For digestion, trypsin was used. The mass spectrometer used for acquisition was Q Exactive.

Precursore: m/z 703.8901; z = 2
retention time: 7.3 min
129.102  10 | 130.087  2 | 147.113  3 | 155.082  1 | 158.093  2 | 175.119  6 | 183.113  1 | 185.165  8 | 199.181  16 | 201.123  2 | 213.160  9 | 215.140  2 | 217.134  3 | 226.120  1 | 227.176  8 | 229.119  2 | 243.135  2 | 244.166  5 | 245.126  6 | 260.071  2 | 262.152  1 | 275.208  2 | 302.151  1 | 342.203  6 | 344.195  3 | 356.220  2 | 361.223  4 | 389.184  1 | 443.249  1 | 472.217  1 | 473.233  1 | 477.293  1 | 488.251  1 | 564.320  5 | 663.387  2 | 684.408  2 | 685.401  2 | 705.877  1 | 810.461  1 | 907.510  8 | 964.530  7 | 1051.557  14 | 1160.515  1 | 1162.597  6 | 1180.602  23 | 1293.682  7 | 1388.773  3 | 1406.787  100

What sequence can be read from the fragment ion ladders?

Precursor m/z 703.8901 at 2+ works out to 1405.766 Da neutral mass.

The y ladder begins at 19.018 (water plus a proton) and is read from the C-terminus:
y1 147.113: +128.095 = K
y2 275.208: +128.095 = K
y4 477.293: +202.085 = a mass that would fit A + M, or C + V, or T + T
y5 564.320: +87.027 = S
y6 663.387: +99.067 = V
y7 810.461: +147.074 = F
y8 907.510: +97.049 = P
y9 964.530: +57.020 = G
y10 1051.557: +87.027 = S
y11 1180.602: +129.045 = E
y12 1293.682: +113.080 = L/I
Step from the final y ion to the whole peptide (MH+): 113.09 = L/I

The b-ion series, read from the N-terminus, with a start of 1.007 (one proton):
b2 227.176: +226.169 = possibly L/I + L/I
b3 356.220: +129.044 = E
b4 443.249: +87.029 = S

Putting the steps together: LLESGPFVS<202.085>KK. This is not a full sequence. Each L may be isoleucine.

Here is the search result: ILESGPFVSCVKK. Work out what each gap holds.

CV accounts for the 202.085 gap (calc. 202.078).
Peptide mass: 1405.764 Da (calculated).

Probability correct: 99%
Matched peaks: 147.113 (y1) | 275.208 (y2) | 477.293 (y4) | 564.320 (y5) | 663.387 (y6) | 810.461 (y7) | 907.510 (y8) | 964.530 (y9) | 1051.557 (y10) | 1180.602 (y11) | 1293.682 (y12) | 227.176 (b2) | 356.220 (b3) | 443.249 (b4) | 129.102 (y1-H2O) | 130.087 (y1-NH3) | 1162.597 (y11-H2O) | 199.181 (a2) | 302.151 (internal GPF) | 344.195 (internal PFV) | 389.184 (internal SGPF)